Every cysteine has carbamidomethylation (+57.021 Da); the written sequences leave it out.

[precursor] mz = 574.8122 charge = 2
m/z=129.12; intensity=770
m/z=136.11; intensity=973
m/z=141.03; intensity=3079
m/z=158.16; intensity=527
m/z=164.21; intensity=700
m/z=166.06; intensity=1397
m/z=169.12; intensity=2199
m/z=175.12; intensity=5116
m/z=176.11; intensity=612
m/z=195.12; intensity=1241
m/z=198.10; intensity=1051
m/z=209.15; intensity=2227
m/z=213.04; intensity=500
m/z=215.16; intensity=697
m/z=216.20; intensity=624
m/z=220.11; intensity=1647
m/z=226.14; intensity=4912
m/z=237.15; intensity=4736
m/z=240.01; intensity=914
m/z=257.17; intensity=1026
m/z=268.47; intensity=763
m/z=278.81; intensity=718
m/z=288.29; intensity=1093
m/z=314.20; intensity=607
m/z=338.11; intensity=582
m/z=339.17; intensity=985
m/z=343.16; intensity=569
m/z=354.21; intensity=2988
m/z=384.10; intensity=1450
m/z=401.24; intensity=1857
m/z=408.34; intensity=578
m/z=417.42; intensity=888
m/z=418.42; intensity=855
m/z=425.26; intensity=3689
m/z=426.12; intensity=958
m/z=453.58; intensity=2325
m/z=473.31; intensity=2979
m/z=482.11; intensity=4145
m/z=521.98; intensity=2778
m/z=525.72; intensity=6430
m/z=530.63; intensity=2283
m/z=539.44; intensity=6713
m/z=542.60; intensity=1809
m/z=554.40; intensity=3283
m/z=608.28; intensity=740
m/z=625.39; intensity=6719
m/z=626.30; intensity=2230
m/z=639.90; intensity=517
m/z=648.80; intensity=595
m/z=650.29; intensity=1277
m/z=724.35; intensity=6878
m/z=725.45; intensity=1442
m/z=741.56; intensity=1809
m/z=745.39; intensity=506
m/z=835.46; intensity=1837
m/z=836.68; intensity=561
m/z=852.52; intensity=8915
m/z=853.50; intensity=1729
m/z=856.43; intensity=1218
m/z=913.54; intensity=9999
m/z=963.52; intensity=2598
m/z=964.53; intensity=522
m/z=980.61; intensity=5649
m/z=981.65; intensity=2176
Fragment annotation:
| m/z | ion |
|---|---|
| 141.03 | a(2)+ |
| 158.16 | y(1)-NH3+ |
| 169.12 | b(2)+ |
| 175.12 | y(1)+ |
| 288.29 | y(2)+ |
| 425.26 | y(3)+ or b(4)+ |
| 539.44 | y(9)++ |
| 554.40 | y(4)+ |
| 608.28 | y(5)-NH3+ |
| 625.39 | y(5)+ |
| 626.30 | y(5)+ isotope |
| 724.35 | y(6)+ or b(7)+ |
| 835.46 | y(7)-NH3+ |
| 852.52 | y(7)+ |
| 853.50 | y(7)+ isotope |
| 963.52 | y(8)-NH3+ |
| 964.53 | y(8)-NH3+ isotope |
| 980.61 | y(8)+ |
| 981.65 | y(8)+ isotope |
Best candidate: APQQVAEHLR (high)
Elemental formula: C49H81N17O15
Precursor mass error: +0.0 ppm
Share of listed intensity explained: 46%
Bonds covered: 7 of 9
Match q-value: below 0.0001
Protein: HAD-superfamily hydrolase, subfamily IIA (MSMEI_3664, I7GAE4)
Location: 50-59
Residues the ladder does not order: Q4-V5, E7-H8

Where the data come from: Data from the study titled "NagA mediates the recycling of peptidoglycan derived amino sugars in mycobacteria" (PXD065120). Organism of origin: Mycolicibacterium smegmatis. Sample details: material: whole cells; medium: Middlebrook 7H9; time: mid-exponential phase (OD600 0.8); genotype: nagA deletion mutant. Enzyme: trypsin. Instrument for these spectra: Orbitrap Fusion. Fragment m/z values are accurate only to about 0.5.